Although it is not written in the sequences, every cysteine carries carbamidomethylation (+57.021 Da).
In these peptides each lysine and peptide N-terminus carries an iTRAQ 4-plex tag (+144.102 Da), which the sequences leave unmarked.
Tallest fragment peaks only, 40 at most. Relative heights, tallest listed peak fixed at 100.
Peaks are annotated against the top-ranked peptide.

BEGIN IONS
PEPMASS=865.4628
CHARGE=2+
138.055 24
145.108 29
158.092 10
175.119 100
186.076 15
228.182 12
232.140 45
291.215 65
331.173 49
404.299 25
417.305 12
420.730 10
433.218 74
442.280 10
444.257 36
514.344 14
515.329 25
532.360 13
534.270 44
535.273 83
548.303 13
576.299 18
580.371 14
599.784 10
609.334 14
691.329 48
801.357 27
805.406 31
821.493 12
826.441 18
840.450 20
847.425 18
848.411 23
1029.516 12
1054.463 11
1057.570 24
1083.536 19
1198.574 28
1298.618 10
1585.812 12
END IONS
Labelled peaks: tag ion at 145.108 | y1+ at 291.215 | y2+ at 404.299 | b1+ at 417.305 | y3-H2O+ at 514.344 | y3-NH3+ at 515.329 | y3+ at 532.360 | b2+ at 580.371 | b7++ at 599.784 | b4+ at 840.450 | b6+ at 1083.536 | b7+ at 1198.574
Shortlist:
1) KYMEENDQLK, probability 0.99
Modifications: only the fixed ones | Chemical formula: C67[13C]9H124N17[15N]3O23S | Calculated monoisotopic mass: 1728.9082 Da | Mass error: +1.6 ppm | Explained intensity: 25% | Bonds covered: 7 of 9 | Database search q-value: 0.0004 | Stretches of unproven order: M3-E4, E5-N6

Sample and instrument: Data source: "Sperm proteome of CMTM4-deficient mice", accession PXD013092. Sample: Mus musculus. The sample: material: sperm; itraq mix: Cmtm4 knockout and wild type. Proteins were subjected to digestion with trypsin. The peptides were measured on Q Exactive.